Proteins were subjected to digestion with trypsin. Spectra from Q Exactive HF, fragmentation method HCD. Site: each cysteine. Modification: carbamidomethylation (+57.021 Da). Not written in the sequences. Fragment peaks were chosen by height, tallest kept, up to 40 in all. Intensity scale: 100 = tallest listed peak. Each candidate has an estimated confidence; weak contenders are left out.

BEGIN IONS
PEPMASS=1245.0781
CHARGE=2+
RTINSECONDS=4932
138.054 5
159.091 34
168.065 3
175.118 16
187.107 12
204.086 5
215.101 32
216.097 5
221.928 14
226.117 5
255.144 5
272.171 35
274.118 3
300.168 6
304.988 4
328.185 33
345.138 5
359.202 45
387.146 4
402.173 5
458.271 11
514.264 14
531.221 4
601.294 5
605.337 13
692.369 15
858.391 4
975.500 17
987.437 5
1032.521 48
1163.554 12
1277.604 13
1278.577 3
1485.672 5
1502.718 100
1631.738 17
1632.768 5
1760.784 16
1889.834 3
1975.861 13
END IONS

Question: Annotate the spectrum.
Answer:
- 175.12: y1
- 272.17: y2
- 359.20: y3
- 458.27: y4
- 605.34: y5
- 692.37: y6
- 975.50: y8
- 1032.52: y9
- 1163.55: y10
- 1277.60: y11
- 1502.72: y13
- 1760.78: y15
- 215.10: b2
- 328.19: b3
- 514.26: b4
- 601.29: b5
- 858.39: b7
- 987.44: b8
- 255.14: y2-NH3
- 187.11: a2
- 216.10: int(SQ)
- 226.12: int(PQ)
- 274.12: int(WS)
- 300.17: int(IW)
- 345.14: int(SQE)
- 387.15: int(QEE)
- 402.17: int(WSQ)
- 159.09: immonium W

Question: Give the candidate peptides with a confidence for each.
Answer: DVIWSQEEPQNMGPWSFVSPR (very strong)

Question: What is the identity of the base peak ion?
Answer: That's y13 at m/z 1502.718, in other words the last 13 residues (PQNMGPWSFVSPR), charge 1+.

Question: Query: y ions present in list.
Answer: y1, y2, y3, y4, y5, y6, y8, y9, y10, y11, y13 and y15.

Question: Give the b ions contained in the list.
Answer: b2, b3, b4, b5, b7 and b8.